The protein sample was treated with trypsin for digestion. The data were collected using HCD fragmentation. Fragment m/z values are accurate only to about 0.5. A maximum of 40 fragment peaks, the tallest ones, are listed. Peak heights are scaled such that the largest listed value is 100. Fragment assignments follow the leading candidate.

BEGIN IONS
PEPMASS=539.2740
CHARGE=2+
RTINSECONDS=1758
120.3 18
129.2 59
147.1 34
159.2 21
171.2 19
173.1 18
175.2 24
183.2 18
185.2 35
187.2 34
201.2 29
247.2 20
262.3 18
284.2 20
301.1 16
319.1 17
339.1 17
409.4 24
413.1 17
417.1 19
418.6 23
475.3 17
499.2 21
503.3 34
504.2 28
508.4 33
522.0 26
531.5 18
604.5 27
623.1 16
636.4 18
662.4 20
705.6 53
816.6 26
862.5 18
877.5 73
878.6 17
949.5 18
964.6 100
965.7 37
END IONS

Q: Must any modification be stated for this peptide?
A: Nope.

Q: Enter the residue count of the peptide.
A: Residues: 11.

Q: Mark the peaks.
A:
ion	m/z
y1-H2O	129.2
y1	147.1
a2	173.1
b2-H2O	183.2
b2	201.2
y2	262.3
y5	503.3
y6	604.5
y7	705.6
b9	816.6
y9	877.5
y9 13C	878.6
y10	964.6
y10 13C	965.7

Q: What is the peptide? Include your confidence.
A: ISGDTTGALDK, probability 99%

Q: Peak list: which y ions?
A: y1, y2, y5, y6, y7, y9 and y10.

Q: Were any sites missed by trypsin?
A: The peptide contains none.

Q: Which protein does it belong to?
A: Uncharacterized protein (DR_1231, Q9RUZ9), residues 616 to 626.